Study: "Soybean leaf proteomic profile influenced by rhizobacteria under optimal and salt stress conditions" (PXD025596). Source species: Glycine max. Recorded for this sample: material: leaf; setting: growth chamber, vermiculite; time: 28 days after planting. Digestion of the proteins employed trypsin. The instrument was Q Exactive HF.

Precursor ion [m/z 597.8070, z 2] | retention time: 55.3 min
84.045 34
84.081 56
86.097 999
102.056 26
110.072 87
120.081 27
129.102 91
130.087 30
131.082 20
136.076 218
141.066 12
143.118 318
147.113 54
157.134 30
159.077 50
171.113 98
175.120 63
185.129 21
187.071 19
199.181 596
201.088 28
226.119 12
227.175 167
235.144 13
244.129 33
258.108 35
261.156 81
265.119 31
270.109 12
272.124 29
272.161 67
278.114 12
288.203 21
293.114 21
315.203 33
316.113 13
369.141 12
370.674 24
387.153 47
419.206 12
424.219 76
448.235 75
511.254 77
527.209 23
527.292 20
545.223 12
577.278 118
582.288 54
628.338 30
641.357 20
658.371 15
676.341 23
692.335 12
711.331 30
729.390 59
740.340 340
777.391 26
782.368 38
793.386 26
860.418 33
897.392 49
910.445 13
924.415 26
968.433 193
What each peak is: 147.113 = y1, 261.156 = y2, 424.219 = y3, 511.254 = y4, 582.288 = y5, 711.331 = y6, 782.368 = y7, 897.392 = y8, 968.433 = y9, 227.175 = b2, 129.102 = y1-H2O, 130.087 = y1-NH3, 244.129 = y2-NH3, 199.181 = a2, 131.082 = internal AS-CO, 141.066 = internal AS-H2O, 157.134 = internal IA-CO, 159.077 = internal AS, 185.129 = internal IA, 187.071 = internal AD, 201.088 = internal AE, 258.108 = internal ADA, 272.124 = internal AEA, 278.114 = internal YN, 316.113 = internal DAE, 387.153 = internal ADAE, 84.045 = E-H2O immonium, 84.081 = K-NH3 immonium, 86.097 = L/I immonium, 102.056 = E immonium, 136.076 = Y immonium
Putative IDs:
1) LIADAEASYNK, probable, 90%
Elemental formula: C52H83N13O19; Monoisotopic mass: 1193.5928 Da; Mass error: +5.5 ppm; Protein's organism: Glycine max; Order taken from the database: none